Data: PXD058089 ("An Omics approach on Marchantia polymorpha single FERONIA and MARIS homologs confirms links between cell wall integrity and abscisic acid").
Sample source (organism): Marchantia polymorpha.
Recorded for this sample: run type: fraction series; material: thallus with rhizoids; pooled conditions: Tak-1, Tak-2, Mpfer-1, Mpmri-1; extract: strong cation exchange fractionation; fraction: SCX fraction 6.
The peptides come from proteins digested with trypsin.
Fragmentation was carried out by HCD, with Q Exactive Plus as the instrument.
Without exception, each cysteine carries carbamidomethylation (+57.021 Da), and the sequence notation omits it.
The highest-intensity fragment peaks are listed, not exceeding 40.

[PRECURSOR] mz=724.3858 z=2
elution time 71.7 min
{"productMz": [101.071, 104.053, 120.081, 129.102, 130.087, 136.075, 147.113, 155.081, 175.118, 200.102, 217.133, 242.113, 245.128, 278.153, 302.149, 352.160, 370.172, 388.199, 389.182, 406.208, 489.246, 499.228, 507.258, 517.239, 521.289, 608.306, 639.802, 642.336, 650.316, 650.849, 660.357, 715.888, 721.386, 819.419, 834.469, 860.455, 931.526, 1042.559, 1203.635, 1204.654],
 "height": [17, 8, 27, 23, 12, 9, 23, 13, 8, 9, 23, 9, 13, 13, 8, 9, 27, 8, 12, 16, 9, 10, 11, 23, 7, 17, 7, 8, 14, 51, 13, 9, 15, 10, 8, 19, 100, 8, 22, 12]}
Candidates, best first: {"FPGSQPILTTQMK": "99%"}
PTMs: none
Error: +2.0 ppm
Intensity explained: 82%
Bonds covered: 12 of 12
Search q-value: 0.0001
Measured neutral mass: 1446.757 Da
Fragment assignments:
101.071	imm. Q
104.053	imm. M
120.081	imm. F
129.102	y1-H2O
130.087	y1-NH3
147.113	y1
155.081	int PG
217.133	a2
242.113	int PGS
245.128	b2
278.153	y2
302.149	b3
370.172	int PGSQ
388.199	y3-H2O
389.182	b4
406.208	y3
489.246	y4-H2O
499.228	b5-H2O
507.258	y4
517.239	b5
521.289	y9-H2O++
608.306	y5
642.336	y12-NH3++
650.849	y12++
721.386	y6
834.469	y7
931.526	y8
1042.559	b10
1203.635	y11